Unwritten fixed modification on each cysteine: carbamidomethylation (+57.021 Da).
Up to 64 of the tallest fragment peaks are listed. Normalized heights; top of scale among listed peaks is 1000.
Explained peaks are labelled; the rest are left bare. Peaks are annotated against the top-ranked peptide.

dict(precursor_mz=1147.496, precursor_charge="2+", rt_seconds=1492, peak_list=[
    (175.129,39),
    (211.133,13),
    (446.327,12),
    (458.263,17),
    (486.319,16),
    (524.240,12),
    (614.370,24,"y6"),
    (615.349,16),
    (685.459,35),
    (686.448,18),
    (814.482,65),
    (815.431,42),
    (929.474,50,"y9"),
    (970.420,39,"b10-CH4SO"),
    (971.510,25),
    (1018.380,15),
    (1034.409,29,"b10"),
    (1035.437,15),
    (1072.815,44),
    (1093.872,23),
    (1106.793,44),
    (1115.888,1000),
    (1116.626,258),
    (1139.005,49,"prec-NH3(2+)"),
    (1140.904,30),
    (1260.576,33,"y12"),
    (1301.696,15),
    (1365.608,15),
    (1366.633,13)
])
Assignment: AREEM[Oxidation]SGAADESDDEAPAGTIR
Match confidence: 0.60
Alternatives: none of these 0.40
Neutral mass: 2292.977 Da

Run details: The sample comes from Mycolicibacterium smegmatis. Experimental condition: material: whole cells; medium: Middlebrook 7H9; time: mid-exponential phase (OD600 0.8); genotype: nagA deletion mutant. Proteins were proteolysed with trypsin. Data acquired on Orbitrap Fusion.